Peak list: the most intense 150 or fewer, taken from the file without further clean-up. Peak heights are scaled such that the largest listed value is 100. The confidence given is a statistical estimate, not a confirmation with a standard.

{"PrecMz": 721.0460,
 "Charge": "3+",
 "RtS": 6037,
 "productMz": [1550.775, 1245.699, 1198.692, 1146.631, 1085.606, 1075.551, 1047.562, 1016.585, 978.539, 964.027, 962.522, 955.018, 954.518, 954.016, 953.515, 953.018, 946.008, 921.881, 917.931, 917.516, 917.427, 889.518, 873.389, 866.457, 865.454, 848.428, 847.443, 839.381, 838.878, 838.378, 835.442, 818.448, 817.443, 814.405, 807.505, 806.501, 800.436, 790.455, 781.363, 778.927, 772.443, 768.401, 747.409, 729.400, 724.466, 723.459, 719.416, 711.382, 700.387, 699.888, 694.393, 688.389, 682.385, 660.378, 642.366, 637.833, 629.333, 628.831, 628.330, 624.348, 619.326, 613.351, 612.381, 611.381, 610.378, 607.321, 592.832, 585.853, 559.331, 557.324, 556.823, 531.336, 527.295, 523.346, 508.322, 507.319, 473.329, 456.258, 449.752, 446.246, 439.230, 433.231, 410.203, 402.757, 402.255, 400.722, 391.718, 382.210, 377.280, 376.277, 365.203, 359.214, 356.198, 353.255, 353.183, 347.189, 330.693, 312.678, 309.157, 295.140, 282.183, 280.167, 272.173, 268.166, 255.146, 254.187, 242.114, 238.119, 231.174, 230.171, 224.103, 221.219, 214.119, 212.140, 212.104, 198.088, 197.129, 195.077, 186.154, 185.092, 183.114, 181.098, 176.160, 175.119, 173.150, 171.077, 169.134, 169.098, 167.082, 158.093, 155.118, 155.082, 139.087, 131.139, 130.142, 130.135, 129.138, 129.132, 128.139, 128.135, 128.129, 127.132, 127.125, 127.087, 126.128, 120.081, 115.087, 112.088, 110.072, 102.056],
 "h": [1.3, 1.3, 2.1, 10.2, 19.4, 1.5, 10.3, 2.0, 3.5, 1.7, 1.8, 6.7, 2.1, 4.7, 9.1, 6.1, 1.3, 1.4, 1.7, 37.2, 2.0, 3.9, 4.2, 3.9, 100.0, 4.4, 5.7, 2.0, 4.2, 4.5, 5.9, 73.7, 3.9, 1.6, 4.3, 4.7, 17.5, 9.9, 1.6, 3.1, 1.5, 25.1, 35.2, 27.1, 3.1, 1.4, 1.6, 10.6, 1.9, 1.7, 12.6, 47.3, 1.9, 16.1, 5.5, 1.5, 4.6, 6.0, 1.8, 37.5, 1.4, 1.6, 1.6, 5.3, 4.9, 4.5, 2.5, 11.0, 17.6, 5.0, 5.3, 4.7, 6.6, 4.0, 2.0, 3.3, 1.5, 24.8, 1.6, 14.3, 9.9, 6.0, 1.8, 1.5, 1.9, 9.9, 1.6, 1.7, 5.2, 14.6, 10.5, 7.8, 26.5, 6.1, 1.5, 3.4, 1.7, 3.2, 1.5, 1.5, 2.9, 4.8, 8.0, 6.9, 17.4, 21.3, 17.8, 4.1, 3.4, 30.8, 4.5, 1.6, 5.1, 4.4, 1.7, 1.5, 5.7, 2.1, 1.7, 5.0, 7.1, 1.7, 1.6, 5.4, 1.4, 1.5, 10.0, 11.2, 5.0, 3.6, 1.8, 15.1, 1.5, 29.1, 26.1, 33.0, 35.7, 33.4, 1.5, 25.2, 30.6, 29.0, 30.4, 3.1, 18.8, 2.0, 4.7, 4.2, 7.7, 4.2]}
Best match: [TMT6plex]-ESITSAVVS[Phospho]LPGSPAPSPR [99%]
Explained intensity: 77%
Protein match: Formin-2 (Fmn2, Q9JL04)
Residues the ladder does not order: P16-S17
Labelled peaks: y1+ 175.119, y2+ 272.173, y4+ 456.258, y5+ 527.295, y6+ 624.348, y6++ 312.678, y7+ 711.382, y7++ 356.198, y8+ 768.401, y9+ 865.454, y9++ 433.231, y10+ 978.539, b1+ 359.214, b2+ 446.246, b3+ 559.331, b4+ 660.378, b5+ 747.409, b6+ 818.448, b7+ 917.516, b8+ 1016.585, y1-NH3+ 158.093, y2-NH3+ 255.146, y4-NH3+ 439.230, y6-NH3+ 607.321, y7-H2O++ 347.189, y9-H2O+ 847.443, y9-NH3+ 848.428, y11-H3PO4+ 1047.562, y12-H3PO4+ 1146.631, y13-H3PO4+ 1245.699, b4-H2O+ 642.366, b5-H2O+ 729.400, b6-H2O+ 800.436, b9-H3PO4+ 1085.606, b10-H3PO4+ 1198.692, a3+ 531.336, a5+ 719.416, a6+ 790.455, a7+ 889.518, parent-H3PO4+++ 688.389, internal PG-CO 127.087, internal PG 155.082, internal SP-H2O 167.082, internal PA 169.098, internal SP 185.092, internal PGS-H2O 224.103, internal PGS 242.114, internal LPG 268.166, internal SPAP 353.183, internal PGSPA 410.203, Imm-E 102.056, Imm-R-NH3 112.088, intact tag 230.171, reporter 126.128, reporter 127.125, reporter 127.132, reporter 128.129, reporter 128.135, reporter 128.139, reporter 129.132, reporter 129.138, reporter 130.135, reporter 130.142, reporter 131.139, intact tag isotope 231.174, y9+ isotope 866.457

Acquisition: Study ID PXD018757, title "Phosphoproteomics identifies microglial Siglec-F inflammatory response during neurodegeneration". Sample organism: Mus musculus. Recorded for this sample: method: TMT labelled, phosphopeptide enrichment, LC-MS/MS. Enzymatic digestion was performed using trypsin. Fragmentation type: HCD.